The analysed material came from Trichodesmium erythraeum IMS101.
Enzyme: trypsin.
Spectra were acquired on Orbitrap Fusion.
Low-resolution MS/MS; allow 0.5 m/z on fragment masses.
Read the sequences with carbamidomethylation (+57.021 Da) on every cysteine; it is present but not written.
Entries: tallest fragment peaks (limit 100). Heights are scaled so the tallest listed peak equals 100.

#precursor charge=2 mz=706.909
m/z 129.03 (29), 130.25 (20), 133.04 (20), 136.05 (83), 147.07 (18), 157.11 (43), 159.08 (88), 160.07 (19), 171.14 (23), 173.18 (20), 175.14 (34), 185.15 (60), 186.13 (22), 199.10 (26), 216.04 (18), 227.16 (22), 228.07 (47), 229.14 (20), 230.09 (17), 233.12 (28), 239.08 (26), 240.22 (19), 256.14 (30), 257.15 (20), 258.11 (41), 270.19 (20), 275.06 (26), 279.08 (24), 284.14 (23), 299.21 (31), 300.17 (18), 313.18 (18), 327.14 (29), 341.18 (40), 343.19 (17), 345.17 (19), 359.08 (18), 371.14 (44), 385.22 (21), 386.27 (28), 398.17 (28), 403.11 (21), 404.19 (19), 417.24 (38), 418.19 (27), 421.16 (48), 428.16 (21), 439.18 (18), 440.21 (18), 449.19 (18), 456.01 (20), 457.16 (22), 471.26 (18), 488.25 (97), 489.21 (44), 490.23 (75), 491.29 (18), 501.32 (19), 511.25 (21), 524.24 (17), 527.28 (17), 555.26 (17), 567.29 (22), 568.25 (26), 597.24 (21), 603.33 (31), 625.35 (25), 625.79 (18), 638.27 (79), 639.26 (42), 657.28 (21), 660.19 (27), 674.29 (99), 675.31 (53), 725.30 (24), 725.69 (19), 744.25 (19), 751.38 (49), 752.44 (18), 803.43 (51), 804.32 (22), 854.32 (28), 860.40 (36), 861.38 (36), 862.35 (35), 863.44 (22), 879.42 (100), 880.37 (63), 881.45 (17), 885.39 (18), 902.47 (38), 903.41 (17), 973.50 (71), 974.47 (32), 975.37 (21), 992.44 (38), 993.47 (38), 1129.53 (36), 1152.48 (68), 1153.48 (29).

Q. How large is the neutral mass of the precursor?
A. 1411.803 Da, found by subtracting 1.00728 from the m/z and multiplying the difference by 2.

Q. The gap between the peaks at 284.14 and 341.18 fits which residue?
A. That is a gap of 57.04, so it matches glycine (G) (residue mass 57.02).

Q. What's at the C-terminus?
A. Lysine, symbol K.

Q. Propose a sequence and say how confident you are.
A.
1) IAVGVAVEAISQQK 99%

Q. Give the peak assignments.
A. 129.03 y1-H2O, 147.07 y1, 157.11 a2, 185.15 b2, 256.14 a3, 275.06 y2, 284.14 b3, 313.18 a4, 341.18 b4, 385.22 y3-H2O, 403.11 y3, 490.23 y4, 491.29 y4 M+1, 511.25 b6, 603.33 y5, 657.28 y6-NH3, 674.29 y6, 675.31 y6 M+1, 803.43 y7, 804.32 y7 M+1, 885.39 y8-NH3, 902.47 y8, 903.41 y8 M+1, 973.50 y9, 974.47 y9 M+1, 1129.53 y11

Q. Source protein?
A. PPM-type phosphatase domain-containing protein (Tery_2367, Q112I7), residues 62 to 75.

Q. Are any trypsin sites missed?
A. No site was missed.